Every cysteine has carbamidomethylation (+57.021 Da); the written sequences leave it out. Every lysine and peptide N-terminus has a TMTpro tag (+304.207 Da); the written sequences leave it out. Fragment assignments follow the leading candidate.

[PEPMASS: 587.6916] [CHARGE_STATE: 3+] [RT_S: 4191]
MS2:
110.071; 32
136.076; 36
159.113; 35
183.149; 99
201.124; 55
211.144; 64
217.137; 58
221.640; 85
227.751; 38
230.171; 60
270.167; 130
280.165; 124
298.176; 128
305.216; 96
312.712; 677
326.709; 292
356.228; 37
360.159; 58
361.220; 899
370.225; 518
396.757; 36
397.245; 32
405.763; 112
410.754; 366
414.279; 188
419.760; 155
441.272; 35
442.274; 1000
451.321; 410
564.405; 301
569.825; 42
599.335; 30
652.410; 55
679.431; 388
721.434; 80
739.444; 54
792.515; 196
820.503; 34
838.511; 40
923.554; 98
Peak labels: 451.32 is y1, 564.41 is y2, 679.43 is y3, 792.52 is y4, 923.55 is y5, 442.27 is b1, 221.64 is b1²⁺, 270.17 is b2²⁺, 652.41 is b3, 326.71 is b3²⁺, 739.44 is b4, 370.23 is b4²⁺, 838.51 is b5, 419.76 is b5²⁺, 599.34 is b8²⁺, 721.43 is b4-H2O, 361.22 is b4-H2O²⁺, 820.50 is b5-H2O, 410.75 is b5-H2O²⁺, 414.28 is a1, 183.15 is internal-PL-CO, 201.12 is internal-LS, 211.14 is internal-PL, 280.17 is internal-PLS-H2O, 298.18 is internal-PLS, 360.16 is internal-MLD, 397.25 is internal-PLSV, 110.07 is imm H, 305.22 is cleaved tag
Match: HPLSVMLDLK
Conf.: 99%
Mods: only the fixed ones | Mass error: +0.8 ppm | Cleavages seen: 9 of 9 | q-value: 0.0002 | Residues whose order the peaks leave open: none

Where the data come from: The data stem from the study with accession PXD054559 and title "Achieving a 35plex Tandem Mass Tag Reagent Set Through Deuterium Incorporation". The sample originates from Homo sapiens. Sample details: material: cells. The digest was prepared with trypsin. Fragmentation method: HCD.